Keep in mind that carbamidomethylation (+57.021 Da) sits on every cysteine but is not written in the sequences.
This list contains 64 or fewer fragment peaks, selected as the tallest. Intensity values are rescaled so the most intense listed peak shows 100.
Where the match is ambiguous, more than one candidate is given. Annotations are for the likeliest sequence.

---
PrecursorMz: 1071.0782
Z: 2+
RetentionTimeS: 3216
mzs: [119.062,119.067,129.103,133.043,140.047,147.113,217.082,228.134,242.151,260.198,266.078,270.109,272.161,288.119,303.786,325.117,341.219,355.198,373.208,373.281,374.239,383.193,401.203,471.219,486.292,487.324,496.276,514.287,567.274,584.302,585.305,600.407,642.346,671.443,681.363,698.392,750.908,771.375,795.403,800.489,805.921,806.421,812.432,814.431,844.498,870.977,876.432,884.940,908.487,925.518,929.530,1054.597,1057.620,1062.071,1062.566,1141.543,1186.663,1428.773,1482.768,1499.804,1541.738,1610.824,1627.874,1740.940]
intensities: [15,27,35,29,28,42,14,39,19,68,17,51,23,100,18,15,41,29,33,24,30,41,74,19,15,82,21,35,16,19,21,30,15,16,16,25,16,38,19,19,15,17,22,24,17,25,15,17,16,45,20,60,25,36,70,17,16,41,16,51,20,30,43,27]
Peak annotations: 147.113 y1 +K; 260.198 y2 +L; 373.281 y3 +I; 487.324 y4 +N; 600.407 y5 +I; 671.443 y6 +A; 800.489 y7 +E; 929.530 y8 +E; 1057.620 y9 +K; 1186.663 y10 +E; 1428.773 y12 +NQ; 1499.804 y13 +A; 1627.874 y14 +Q; 814.431 y14++; 1740.940 y15 +L; 870.977 y15++; 217.082 b2 +ES; 288.119 b3 +A; 401.203 b4 +L; 514.287 b5 +L; 642.346 b6 +Q; 1541.738 b14; 771.375 b14++; 884.940 b16++ +IN; 129.103 y1-H2O; 1482.768 y13-NH3; 1610.824 y14-NH3; 805.921 y14-NH3++; 270.109 b3-H2O; 383.193 b4-H2O; 496.276 b5-H2O; 876.432 b16-NH3++; 373.208 a4; 486.292 a5; 1062.071 precursor-H2O++; 1062.566 precursor-NH3++; 228.134 internal IN; 242.151 internal LQ; 272.161 internal SAL; 341.219 internal INI; 806.421 y14-NH3++ isotope
Putative IDs:
1) ESALLQANQEKEEAINILK (confidence 0.99)
PTMs: none
Monoisotopic mass: 2140.1376 Da
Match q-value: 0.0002
Order not fixed by the main ion series: E1-S2, N8-Q9

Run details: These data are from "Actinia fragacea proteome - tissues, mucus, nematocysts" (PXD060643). Species of origin: Actinia fragacea. The sample: extract: SDT buffer protein extract, trypsin digest. Digestion protease: trypsin. Run on Q Exactive HF, fragmented with HCD.